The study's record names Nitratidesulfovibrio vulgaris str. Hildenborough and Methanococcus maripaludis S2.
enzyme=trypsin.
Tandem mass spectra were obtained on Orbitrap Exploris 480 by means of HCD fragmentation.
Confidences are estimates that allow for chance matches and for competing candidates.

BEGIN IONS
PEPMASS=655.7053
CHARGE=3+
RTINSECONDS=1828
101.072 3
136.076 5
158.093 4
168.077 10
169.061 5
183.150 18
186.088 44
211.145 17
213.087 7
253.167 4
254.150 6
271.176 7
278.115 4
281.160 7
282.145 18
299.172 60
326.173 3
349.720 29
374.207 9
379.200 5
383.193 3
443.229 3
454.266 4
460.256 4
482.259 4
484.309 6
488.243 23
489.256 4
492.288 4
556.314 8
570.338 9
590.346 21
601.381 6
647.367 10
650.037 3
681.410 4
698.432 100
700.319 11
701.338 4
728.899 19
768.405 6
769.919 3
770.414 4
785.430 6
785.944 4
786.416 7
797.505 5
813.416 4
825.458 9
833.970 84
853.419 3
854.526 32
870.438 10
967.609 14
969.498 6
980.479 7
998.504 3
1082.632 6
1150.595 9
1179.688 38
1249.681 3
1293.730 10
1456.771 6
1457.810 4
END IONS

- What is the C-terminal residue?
  K, that is, lysine.

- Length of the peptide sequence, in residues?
  Length: 18 residues.

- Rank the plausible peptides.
  QGIPLYNPDIGVPLGQRK
Conf.: 0.99

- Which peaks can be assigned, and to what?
  101.072 [a1]; 136.076 [immonium Y]; 158.093 [a2]; 168.077 [b2-H2O]; 169.061 [b2-NH3]; 183.150 [internal IP-CO]; 186.088 [b2]; 211.145 [internal IP]; 213.087 [internal PD]; 254.150 [internal GVP]; 271.176 [a3]; 278.115 [internal YN]; 281.160 [b3-H2O]; 282.145 [b3-NH3]; 299.172 [b3]; 326.173 [internal PDI]; 349.720 [y6²⁺]; 374.207 [internal PLY]; 379.200 [b4-NH3]; 383.193 [internal PDIG]; 482.259 [internal PDIGV]; 484.309 [y9²⁺]; 492.288 [b5-NH3]; 556.314 [y15³⁺]; 590.346 [y11²⁺]; 601.381 [y5]; 647.367 [y12²⁺]; 681.410 [y6-NH3]; 698.432 [y6]; 728.899 [y13²⁺]; 768.405 [b7-H2O]; 786.416 [b7]; 797.505 [y7]; 825.458 [y15-NH3²⁺]; 833.970 [y15²⁺]; 854.526 [y8]; 967.609 [y9]; 980.479 [b9-H2O]; 998.504 [b9]; 1082.632 [y10]; 1150.595 [b11-H2O]; 1179.688 [y11]; 1293.730 [y12]